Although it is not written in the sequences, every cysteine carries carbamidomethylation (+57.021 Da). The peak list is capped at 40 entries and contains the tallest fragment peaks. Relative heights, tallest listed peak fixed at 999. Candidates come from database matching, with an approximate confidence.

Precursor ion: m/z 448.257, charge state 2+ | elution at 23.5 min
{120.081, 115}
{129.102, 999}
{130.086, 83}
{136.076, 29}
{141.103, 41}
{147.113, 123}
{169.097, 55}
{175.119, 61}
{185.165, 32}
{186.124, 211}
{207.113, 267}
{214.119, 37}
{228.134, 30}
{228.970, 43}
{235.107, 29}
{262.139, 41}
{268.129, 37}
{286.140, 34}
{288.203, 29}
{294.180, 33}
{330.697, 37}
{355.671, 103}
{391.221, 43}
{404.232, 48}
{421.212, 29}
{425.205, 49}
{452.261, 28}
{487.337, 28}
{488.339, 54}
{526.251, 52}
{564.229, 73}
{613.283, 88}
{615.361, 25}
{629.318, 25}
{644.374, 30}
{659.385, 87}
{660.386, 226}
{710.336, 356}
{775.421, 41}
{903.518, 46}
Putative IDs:
#1 KQTLMFK | 0.85
Modified residues: none
Molecular formula: C41H70N10O10S
Measured neutral mass: 894.499 Da
Residues the ladder does not order: K1-M5
Peaks accounted for: 147.113 -> y1 +K | 294.180 -> y2 +F | 129.102 -> y1-H2O | 130.086 -> y1-NH3 | 120.081 -> immonium F

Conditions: Sample details: organism: Metallosphaera javensis; material: whole cells; treatment: none (host monoculture). Protease: trypsin. The fragmentation method was HCD, and the measurements were made on Orbitrap Exploris 480.